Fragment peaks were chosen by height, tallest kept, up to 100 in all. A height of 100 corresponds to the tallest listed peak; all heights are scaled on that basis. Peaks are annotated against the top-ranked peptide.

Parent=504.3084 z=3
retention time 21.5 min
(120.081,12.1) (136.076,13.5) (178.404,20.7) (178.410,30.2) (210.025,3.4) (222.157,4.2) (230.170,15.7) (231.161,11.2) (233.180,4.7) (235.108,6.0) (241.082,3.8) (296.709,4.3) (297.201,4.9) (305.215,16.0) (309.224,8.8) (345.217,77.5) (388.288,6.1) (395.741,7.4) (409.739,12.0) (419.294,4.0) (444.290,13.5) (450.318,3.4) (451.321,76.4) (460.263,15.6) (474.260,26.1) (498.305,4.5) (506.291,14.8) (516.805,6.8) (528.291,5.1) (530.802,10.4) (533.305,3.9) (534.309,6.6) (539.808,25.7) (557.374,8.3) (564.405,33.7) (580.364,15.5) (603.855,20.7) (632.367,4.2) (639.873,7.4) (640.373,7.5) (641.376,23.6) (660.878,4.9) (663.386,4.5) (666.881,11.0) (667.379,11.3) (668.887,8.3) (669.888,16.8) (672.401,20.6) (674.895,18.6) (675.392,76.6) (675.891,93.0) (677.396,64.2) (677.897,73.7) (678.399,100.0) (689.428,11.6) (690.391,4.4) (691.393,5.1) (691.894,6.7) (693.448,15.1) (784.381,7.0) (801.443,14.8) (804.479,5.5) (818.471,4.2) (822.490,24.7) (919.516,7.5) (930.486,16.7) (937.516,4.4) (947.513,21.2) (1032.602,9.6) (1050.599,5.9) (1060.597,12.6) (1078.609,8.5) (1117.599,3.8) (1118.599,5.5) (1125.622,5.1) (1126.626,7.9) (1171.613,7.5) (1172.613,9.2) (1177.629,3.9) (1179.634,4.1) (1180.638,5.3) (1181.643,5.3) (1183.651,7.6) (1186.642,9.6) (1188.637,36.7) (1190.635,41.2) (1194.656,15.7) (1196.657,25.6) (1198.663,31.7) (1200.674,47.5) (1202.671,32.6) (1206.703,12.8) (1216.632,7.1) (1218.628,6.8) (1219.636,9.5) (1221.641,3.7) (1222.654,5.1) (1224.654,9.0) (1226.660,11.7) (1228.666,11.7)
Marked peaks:
231.161  b1++
305.215  cleaved tag
345.217  b3++
409.739  b4++
451.321  y1
474.260  b5++
498.305  precursor-H2O+++
530.802  b6++
557.374  b2-NH3
564.405  y2
672.401  b3-NH3
689.428  b3
693.448  y3
801.443  b4-NH3
804.479  y4-H2O
818.471  b4
822.490  y4
919.516  a5
930.486  b5-NH3
937.516  y5
947.513  b5
1032.602  a6
1050.599  y6
1060.597  b6
Top candidate: (+304.21)-RLDEELK(+304.21)
Certainty: 99%
Modified residues: a TMTpro tag on the N-terminus and a TMTpro tag on K7
Molecular formula: C54[13C]14H117N13[15N]4O20
Theoretical neutral mass: 1509.9012 Da
Error: +1.4 ppm
Intensity explained: 27%
Bond coverage: 6 of 6
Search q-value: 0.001
Neutral mass: 1509.903 Da

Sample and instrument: The material is from Homo sapiens. Protease for the digest: trypsin. Acquisition: HCD on Orbitrap Fusion Lumos.